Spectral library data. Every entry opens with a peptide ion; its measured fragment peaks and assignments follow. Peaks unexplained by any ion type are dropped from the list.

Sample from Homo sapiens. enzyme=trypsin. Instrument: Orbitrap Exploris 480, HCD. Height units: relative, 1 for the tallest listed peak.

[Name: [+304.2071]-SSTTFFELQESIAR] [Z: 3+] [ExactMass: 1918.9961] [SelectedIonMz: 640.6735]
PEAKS
120.081 1.00 (F immonium)
175.119 0.12 (y1)
305.214 0.17 (cleaved tag)
342.212 0.15 (y3-NH3)
392.246 0.04 (b1)
446.272 0.09 (y4)
479.279 0.04 (b2)
562.316 0.05 (b3-H2O)
575.315 0.11 (y5)
580.326 0.06 (b3)
663.363 0.13 (b4-H2O)
681.374 0.20 (b4)
703.374 0.12 (y6)
800.446 0.05 (a5)
810.432 0.04 (b5-H2O)
816.458 0.10 (y7)
828.441 0.10 (b5)
945.500 0.07 (y8)
$$$$
P(correct): 0.99

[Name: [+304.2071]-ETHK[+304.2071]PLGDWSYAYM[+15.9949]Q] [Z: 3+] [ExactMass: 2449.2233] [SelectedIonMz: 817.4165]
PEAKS
110.071 0.18 (H immonium)
136.076 1.00 (Y immonium)
147.076 0.35 (y1)
159.091 0.11 (W immonium)
207.113 0.09 (internal YA-CO)
230.113 0.33 (y2-CH4SO)
235.108 0.09 (internal YA)
277.085 0.08 (y2-NH3)
294.112 0.57 (y2)
305.214 0.43 (cleaved tag)
311.106 0.20 (internal YM[+15.9949])
383.193 0.17 (internal PLGD)
393.176 0.16 (y3-CH4SO)
434.257 0.21 (b1)
457.175 0.09 (y3)
535.305 0.11 (b2)
552.836 0.97 (b4++)
644.369 0.09 (a3)
657.905 0.15 (b6++)
672.364 0.23 (b3)
743.927 0.37 (b8++)
836.969 0.12 (b9++)
871.477 0.23 (b10-H2O++)
880.485 0.22 (b10++)
962.019 0.11 (b11++)
997.534 0.09 (b12++)
1104.667 0.12 (b4)
$$$$
P(correct): 0.99

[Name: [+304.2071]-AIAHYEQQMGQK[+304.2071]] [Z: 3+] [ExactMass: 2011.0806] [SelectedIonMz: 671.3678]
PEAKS
110.071 0.46 (H immonium)
136.076 0.13 (Y immonium)
305.214 1.00 (cleaved tag)
348.256 0.15 (a1)
349.219 0.18 (b4++)
376.251 0.61 (b1)
451.320 0.70 (y1)
461.340 0.08 (a2)
489.335 0.30 (b2)
495.272 0.08 (b6++)
560.373 0.34 (b3)
636.400 0.09 (y3)
$$$$
P(correct): 0.99

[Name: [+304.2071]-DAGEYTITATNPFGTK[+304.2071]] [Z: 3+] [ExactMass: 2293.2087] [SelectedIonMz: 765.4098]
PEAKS
120.081 0.08 (F immonium)
136.076 0.57 (Y immonium)
145.097 0.08 (internal TA-CO)
155.081 0.03 (internal TA-H2O)
173.092 0.11 (internal TA)
187.144 0.11 (internal TI-CO)
197.128 0.09 (internal TI-H2O)
215.139 0.08 (internal TI)
216.098 0.05 (internal TN)
217.133 0.25 (internal PF-CO)
237.123 0.04 (internal YT-CO)
245.128 0.08 (internal PF)
247.107 0.12 (internal YT-H2O)
256.129 0.10 (internal TAT-H2O)
265.118 0.04 (internal YT)
274.140 0.03 (internal TAT)
298.176 0.13 (internal TIT-H2O)
302.150 0.04 (internal PFG)
305.214 0.09 (cleaved tag)
316.186 0.03 (internal TIT)
418.253 0.04 (y5-H2O++)
420.241 0.16 (b1)
427.258 0.11 (y5++)
451.320 0.34 (y1)
491.278 0.11 (b2)
548.300 0.16 (b3)
552.367 0.18 (y2)
591.378 0.07 (y3-H2O)
609.389 0.62 (y3)
649.347 0.08 (a4)
677.342 1.00 (b4)
738.446 0.03 (y4-H2O)
756.457 0.28 (y4)
812.410 0.08 (a5)
835.498 0.06 (y5-H2O)
840.405 0.59 (b5)
853.509 0.59 (y5)
913.458 0.05 (a6)
923.442 0.48 (b6-H2O)
941.453 0.56 (b6)
967.553 0.04 (y6)
1026.543 0.03 (a7)
1036.526 0.08 (b7-H2O)
1054.537 0.12 (b7)
1137.574 0.06 (b8-H2O)
1155.585 0.06 (b8)
$$$$
P(correct): 0.99